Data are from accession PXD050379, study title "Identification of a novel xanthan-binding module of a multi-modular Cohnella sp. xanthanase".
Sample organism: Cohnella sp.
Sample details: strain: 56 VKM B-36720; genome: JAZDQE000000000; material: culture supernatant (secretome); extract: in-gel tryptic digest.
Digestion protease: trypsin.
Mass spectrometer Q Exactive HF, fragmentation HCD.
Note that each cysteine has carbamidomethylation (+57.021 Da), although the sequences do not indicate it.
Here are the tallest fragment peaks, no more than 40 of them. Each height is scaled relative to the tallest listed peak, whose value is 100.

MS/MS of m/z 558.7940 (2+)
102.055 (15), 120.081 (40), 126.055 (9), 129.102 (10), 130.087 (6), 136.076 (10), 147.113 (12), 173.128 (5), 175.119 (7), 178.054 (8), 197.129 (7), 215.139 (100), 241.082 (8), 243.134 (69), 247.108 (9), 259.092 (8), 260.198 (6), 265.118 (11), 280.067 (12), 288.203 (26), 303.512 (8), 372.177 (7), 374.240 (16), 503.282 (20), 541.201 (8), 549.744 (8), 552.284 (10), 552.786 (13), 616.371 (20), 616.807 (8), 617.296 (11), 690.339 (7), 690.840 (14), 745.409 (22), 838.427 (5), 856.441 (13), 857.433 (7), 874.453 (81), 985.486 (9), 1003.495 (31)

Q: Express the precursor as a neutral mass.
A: In daltons, 1115.573, from (m/z − 1.00728) × 2.

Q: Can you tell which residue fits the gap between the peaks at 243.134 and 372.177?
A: Gap of 129.043 observed, consistent with residue mass 129.043 for glutamate (E).

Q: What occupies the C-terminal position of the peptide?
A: K = lysine.

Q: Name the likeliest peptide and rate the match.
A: LEEELENLK
Probability correct: 0.99

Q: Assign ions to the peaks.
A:
* 147.11 = y1
* 260.20 = y2
* 374.24 = y3
* 503.28 = y4
* 616.37 = y5
* 745.41 = y6
* 874.45 = y7
* 1003.50 = y8
* 243.13 = b2
* 372.18 = b3
* 129.10 = y1-18
* 130.09 = y1-17
* 856.44 = y7-18
* 857.43 = y7-17
* 985.49 = y8-18
* 215.14 = a2
* 241.08 = internal EE-18
* 259.09 = internal EE
* 102.06 = E immonium

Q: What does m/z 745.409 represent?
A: m/z 745.409 is assigned as y6, that is, the last 6 residues (ELENLK), charge 1+.

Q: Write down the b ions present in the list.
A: b2 and b3.

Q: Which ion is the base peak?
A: m/z 215.139 = a2; the first 2 residues (LE), charge 1+, minus CO.

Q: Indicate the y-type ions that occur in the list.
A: y1, y2, y3, y4, y5, y6, y7 and y8.